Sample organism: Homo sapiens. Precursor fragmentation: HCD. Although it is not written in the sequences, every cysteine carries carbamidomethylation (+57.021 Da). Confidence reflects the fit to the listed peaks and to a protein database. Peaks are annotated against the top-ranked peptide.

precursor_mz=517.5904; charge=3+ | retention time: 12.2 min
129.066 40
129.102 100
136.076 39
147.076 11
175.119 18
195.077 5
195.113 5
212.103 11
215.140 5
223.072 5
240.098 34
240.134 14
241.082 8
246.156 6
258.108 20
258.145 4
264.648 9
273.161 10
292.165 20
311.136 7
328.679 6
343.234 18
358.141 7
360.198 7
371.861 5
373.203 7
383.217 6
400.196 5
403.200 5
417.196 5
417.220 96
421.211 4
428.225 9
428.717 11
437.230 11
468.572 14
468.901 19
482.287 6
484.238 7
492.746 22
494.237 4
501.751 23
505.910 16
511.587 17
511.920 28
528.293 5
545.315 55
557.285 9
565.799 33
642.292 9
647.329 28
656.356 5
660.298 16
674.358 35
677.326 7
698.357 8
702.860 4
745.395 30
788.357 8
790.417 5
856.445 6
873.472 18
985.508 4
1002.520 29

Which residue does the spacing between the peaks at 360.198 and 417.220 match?
Here the gap is 57.022, a match for glycine (G) with its residue mass of 57.021.

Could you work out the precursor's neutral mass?
1549.749 Da, the result of (m/z minus 1.00728) times 3.

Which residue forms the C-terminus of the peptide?
R (arginine).

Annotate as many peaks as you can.
175.119 y1+ +R
246.156 y2+ +A
360.198 y3+ +N
417.220 y4+ +G
545.315 y5+ +K
273.161 y5++
674.358 y6+ +E
745.395 y7+ +A
373.203 y7++
437.230 y8++ +Q
501.751 y9++ +E
565.799 y10++ +K
647.329 y11++ +Y
258.108 b2+ +EQ
400.196 y4-NH3+
528.293 y5-NH3+
264.648 y5-NH3++
328.679 y6-H2O++
428.225 y8-H2O++
428.717 y8-NH3++
492.746 y9-H2O++
557.285 y10-NH3++
240.098 b2-H2O+
241.082 b2-NH3+
660.298 b5-H2O+
788.357 b6-H2O+
511.587 precursor-H2O+++
240.134 int(KE-H2O)
258.145 int(KE)
292.165 int(YK)
136.076 imm(Y)
511.920 precursor-H2O+++ iso1

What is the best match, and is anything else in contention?
EQYKEQAEKGNAR, probability 0.99

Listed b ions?
b2.

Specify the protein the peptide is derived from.
Myosin-11 (MYH11, P35749), residues 1866 to 1878.